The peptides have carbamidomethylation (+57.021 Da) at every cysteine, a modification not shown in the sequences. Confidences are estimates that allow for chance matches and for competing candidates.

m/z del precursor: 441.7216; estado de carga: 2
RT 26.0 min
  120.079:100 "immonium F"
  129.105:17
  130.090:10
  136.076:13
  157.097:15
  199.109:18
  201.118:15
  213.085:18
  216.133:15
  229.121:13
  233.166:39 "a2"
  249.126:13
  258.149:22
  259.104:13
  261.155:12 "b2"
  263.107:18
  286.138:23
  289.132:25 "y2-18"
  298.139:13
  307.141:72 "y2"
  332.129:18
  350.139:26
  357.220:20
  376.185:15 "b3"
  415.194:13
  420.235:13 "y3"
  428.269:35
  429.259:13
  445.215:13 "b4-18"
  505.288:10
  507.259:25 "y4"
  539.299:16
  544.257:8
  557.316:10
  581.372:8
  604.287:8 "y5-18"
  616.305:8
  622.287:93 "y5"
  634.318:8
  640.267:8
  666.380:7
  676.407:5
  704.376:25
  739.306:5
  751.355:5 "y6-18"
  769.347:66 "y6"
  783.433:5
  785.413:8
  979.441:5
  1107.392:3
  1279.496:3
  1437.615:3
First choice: LFDSLCK, near certain
Mods: only the fixed ones; Theoretical neutral mass: 881.4317 Da; Error: -3.4 ppm; Intensity explained: 49%; Bonds covered: 5 of 6; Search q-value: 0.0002; Residues whose order the peaks leave open: C6-K7

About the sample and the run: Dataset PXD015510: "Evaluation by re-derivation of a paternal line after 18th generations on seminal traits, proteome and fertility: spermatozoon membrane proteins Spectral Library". The origin of the sample is Oryctolagus cuniculus cuniculus. Sample details: strain: paternal line R; material: spermatozoa. Enzyme used for proteolysis: trypsin. Spectra from TripleTOF 5600.